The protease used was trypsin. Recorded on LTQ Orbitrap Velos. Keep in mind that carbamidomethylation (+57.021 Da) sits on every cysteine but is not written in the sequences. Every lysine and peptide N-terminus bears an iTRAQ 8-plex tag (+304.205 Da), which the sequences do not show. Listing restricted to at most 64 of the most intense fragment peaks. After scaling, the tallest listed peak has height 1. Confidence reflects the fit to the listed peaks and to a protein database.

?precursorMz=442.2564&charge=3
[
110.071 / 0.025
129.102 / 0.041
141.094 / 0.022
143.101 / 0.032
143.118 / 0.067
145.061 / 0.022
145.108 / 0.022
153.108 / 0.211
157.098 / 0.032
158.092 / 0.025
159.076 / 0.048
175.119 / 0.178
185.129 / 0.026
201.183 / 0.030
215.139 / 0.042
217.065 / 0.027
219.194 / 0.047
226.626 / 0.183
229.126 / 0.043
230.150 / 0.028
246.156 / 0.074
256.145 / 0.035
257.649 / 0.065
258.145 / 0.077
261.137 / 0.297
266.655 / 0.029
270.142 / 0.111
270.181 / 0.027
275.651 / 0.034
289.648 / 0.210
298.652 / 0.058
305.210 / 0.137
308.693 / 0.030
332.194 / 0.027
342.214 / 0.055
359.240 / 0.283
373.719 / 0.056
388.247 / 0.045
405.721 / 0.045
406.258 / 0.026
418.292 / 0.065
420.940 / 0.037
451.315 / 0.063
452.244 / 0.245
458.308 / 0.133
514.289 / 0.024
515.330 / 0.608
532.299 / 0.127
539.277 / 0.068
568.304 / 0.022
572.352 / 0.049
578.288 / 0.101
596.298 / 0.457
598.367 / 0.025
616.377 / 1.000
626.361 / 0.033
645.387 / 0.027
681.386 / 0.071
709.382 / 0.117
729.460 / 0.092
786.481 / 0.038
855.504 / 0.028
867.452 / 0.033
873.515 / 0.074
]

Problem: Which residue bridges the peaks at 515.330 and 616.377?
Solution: The observed gap, 101.047, agrees with the residue mass of threonine (T), 101.048.

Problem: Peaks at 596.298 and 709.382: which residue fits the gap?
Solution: Spacing 113.084 -> leucine or isoleucine (L/I), residue mass 113.084.

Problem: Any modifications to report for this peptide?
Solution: Yes, report oxidation on M1.

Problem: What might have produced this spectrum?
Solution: M[+15.9949]SGITGVLAR
Match probability: 0.99

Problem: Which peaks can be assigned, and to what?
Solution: y1 175.119, y2 246.156, y3 359.240, y4 458.308, y5 515.330, y6 616.377, y6++ 308.693, y7 729.460, y8 786.481, y9 873.515, b1 452.244, b2 539.277, b3 596.298, b4 709.382, b6 867.452, y1-NH3 158.092, y2-NH3 229.126, y3-NH3 342.214, y6-H2O 598.367, y9-H2O 855.504, b3-CH4SO 532.299, b3-H2O 578.288, b4-CH4SO 645.387, a3 568.304, a4 681.386, internal-GV-CO 129.102, internal-SG 145.061, internal-GV 157.098, internal-TG 159.076, internal-LA 185.129, internal-IT 215.139, internal-SGI 258.145, internal-GVL 270.181, intact tag 305.210

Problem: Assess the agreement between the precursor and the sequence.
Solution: The calculated m/z comes out at 442.2569, for an error of -1.0 ppm.

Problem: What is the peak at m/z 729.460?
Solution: The ion at m/z 729.460 is y7, corresponding to the last 7 residues (ITGVLAR), charge 1+.

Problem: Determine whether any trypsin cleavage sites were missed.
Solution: It has none.

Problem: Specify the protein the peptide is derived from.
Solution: phosphopyruvate hydratase (PHATRDRAFT_56468, B7GEF2), residues 47 to 56.